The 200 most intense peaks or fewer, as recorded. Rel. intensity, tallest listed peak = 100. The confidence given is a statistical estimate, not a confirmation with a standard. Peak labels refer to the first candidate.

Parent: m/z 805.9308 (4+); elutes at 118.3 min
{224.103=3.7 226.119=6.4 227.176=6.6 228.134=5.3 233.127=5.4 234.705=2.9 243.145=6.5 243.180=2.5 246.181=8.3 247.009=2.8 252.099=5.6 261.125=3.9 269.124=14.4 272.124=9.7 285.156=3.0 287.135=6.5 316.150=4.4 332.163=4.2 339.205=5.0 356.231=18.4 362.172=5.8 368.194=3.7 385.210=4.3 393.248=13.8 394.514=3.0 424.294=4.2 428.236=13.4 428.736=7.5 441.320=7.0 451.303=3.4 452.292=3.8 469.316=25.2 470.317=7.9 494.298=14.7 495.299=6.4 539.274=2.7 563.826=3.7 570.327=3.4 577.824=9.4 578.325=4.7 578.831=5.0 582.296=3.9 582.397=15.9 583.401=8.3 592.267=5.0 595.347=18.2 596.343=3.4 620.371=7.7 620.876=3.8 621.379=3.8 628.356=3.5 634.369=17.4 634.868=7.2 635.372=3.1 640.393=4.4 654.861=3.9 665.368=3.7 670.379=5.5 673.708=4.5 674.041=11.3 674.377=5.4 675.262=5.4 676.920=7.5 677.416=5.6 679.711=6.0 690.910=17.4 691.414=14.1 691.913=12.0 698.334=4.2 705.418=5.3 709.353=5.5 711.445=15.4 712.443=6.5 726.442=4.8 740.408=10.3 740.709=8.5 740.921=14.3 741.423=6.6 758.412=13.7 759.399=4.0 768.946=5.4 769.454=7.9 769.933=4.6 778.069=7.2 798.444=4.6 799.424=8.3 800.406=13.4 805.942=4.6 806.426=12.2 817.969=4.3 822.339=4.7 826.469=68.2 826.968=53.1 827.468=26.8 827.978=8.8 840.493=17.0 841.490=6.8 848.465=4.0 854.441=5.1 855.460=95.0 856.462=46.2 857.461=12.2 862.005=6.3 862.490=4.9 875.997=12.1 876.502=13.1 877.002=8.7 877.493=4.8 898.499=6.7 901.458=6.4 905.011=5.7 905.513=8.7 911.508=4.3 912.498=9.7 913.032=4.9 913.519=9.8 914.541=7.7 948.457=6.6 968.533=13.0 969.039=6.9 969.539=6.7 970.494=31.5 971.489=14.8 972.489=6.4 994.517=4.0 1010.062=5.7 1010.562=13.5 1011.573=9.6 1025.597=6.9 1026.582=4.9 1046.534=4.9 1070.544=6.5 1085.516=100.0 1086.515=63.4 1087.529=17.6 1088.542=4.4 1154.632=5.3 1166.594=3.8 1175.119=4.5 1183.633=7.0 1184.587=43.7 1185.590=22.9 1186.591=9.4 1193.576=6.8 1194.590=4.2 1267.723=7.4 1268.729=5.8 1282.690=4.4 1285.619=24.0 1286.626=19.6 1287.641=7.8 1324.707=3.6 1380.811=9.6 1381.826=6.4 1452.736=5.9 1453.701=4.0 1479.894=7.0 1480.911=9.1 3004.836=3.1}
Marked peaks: b2-NH3 at 226.12 | int. II at 227.18 | int. NI at 228.13 | int. PY-CO at 233.13 | b2 at 243.15 | y2 at 246.18 | int. PY at 261.13 | int. GQT-H2O at 269.12 | int. VGD at 272.12 | int. VGQ at 285.16 | int. GQT at 287.14 | int. TVD at 316.15 | b3-NH3 at 339.21 | b3 at 356.23 | int. PYT at 362.17 | int. LVGD at 385.21 | y3 at 393.25 | y7++ at 428.24 | y7++ isotope at 428.74 | a4 at 441.32 | b4-H2O at 451.30 | b4-NH3 at 452.29 | b4 at 469.32 | b4 isotope at 470.32 | y4 at 494.30 | y4 isotope at 495.30 | b10++ at 577.82 | b10++ isotope at 578.33 | b10++ 2nd isotope at 578.83 | b5 at 582.40 | b5 isotope at 583.40 | y5 at 595.35 | b11++ at 634.37 | b11++ isotope at 634.87 | b11++ 2nd isotope at 635.37 | b19+++ at 679.71 | b12++ at 690.91 | b12++ isotope at 691.41 | b12++ 2nd isotope at 691.91 | y12-H2O++ at 698.33 | int. PYTTFV at 709.35 | b6 at 711.45 | b6 isotope at 712.44 | y6-H2O at 740.41 | y6 at 758.41 | b14++ at 768.95 | b14++ isotope at 769.45 | b15-NH3++ at 817.97 | b15++ at 826.47 | b15++ isotope at 826.97 | b15++ 2nd isotope at 827.47 | b7 at 840.49 | b7 isotope at 841.49 | y7 at 855.46 | y7 isotope at 856.46 | y7 2nd isotope at 857.46 | b16++ at 876.00 | b16++ isotope at 876.50 | b16++ 2nd isotope at 877.00 | b18++ at 968.53 | b18++ isotope at 969.04 | b18++ 2nd isotope at 969.54 | y8 at 970.49 | y8 isotope at 971.49 | y8 2nd isotope at 972.49 | b19-H2O++ at 1010.06 | b19-NH3++ at 1010.56 | b9 at 1025.60 | y9 at 1085.52 | y9 isotope at 1086.52 | b10 at 1154.63 | y10-H2O at 1166.59 | b22-NH3++ at 1175.12 | b22++ at 1183.63 | y10 at 1184.59 | y10 isotope at 1185.59 | y10 2nd isotope at 1186.59 | b11 at 1267.72 | b11 isotope at 1268.73 | y11 at 1285.62 | y11 isotope at 1286.63 | b12 at 1380.81 | y13-NH3 at 1453.70 | b13 at 1479.89
Top hit: KNIILEEGKEILVGDVGQTVDDPYTTFVK
Reliability: 99%
Theoretical neutral mass: 3219.6915 Da
Mass error: +0.8 ppm
Intensity explained: 74%
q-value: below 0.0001
From protein: Cofilin-1 (Cfl1, P18760)
Residues: 45-73
Measured neutral mass: 3219.694 Da

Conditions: This sample is of Mus musculus origin. The digest was prepared with trypsin. Instrument: Orbitrap Exploris 480; fragmentation: HCD.